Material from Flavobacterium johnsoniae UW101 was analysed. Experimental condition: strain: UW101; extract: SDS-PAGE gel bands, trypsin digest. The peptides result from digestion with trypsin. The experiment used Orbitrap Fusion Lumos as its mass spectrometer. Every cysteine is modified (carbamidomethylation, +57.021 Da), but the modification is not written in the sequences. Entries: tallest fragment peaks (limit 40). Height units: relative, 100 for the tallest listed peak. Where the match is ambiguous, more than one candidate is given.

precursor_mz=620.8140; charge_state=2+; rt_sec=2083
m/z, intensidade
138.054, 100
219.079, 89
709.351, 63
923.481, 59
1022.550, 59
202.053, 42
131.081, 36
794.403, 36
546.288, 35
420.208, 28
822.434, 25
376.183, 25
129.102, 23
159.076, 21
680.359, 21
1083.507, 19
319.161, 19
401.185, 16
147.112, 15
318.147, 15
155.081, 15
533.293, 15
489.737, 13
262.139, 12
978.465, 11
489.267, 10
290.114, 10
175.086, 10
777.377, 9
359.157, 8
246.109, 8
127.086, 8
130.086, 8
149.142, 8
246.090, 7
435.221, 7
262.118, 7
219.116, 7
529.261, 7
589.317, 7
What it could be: {"AM[+15.9949]VTIYGLNDK": "near certain"}
Modified residues: oxidation on M2
Chemical formula: C54H89N13O18S
Explained intensity: 53%
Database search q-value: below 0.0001
Protein: ATP-dependent zinc metalloprotease FtsH (ftsH, A5FGN4)
Organism: Flavobacterium johnsoniae
Observed mass: 1239.613 Da
Fragment annotation: y1+ = 147.112; y2+ = 262.139; y3+ = 376.183; y4+ = 489.267; y5+ = 546.288; y6+ = 709.351; y7+ = 822.434; y8+ = 923.481; y9+ = 1022.550; b2+ = 219.079; b3+ = 318.147; y1-H2O+ = 129.102; y1-NH3+ = 130.086; y3-NH3+ = 359.157; y5-NH3+ = 529.261; b2-CH4SO+ = 155.081; b4-H2O+ = 401.185; int TIYG = 435.221